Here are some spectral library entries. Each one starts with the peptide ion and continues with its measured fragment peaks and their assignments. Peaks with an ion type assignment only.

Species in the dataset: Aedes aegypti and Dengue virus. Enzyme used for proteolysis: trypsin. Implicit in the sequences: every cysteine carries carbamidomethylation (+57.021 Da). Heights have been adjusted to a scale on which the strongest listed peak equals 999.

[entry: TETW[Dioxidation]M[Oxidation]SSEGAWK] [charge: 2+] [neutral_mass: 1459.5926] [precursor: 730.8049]
peak_mz;Abund;ion
101.07;80;int. GA-CO
102.06;132;Imm-E
129.07;102;int. GA
129.10;533;y1-H2O
130.09;369;y1-NH3
147.11;551;y1
159.09;235;Imm-W
187.07;57;int. EG
203.10;999;a2
213.09;117;b2-H2O
231.10;850;b2
292.13;83;int. TW[Dioxidation]-CO
314.13;70;b3-H2O
316.17;46;y2-NH3
320.12;202;int. TW[Dioxidation]
332.14;110;b3
333.19;444;y2
404.23;107;y3
461.25;372;y4
467.16;52;int. TW[Dioxidation]M[Oxidation]
532.21;48;b4-H2O
550.22;48;b4
590.29;172;y5
615.76;64;y10++
677.32;396;y6
721.80;53;prec-H2O++
746.35;108;y7-H2O
764.36;597;y7
847.39;351;y8-CH4SO
893.38;50;y8-H2O
911.39;459;y8
1065.46;179;y9-CH4SO
1112.44;64;y9-NH3
1129.46;133;y9
1166.51;397;y10-CH4SO
1230.51;329;y10
Assignment confidence: probable, 90%

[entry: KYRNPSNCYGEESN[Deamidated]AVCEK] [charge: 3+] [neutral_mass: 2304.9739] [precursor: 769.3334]
peak_mz;Abund;ion
159.08;107;int. GE-CO
187.07;97;int. GE
258.14;185;y2-H2O
276.15;123;y2
290.08;91;int. CE
422.21;90;b7-NH3++
430.72;97;b7++
436.19;999;y3
502.22;91;b8-NH3++
510.74;103;b8++
535.26;688;y4
562.31;312;b4
606.29;896;y5
685.31;159;b11++
721.32;629;y6
728.39;150;b6-H2O
808.35;648;y7
860.43;397;b7
937.40;604;y8
1089.45;105;y18++
1105.44;123;y10-H2O
1123.46;908;y10
1286.52;140;y11
Assignment confidence: secure, 98%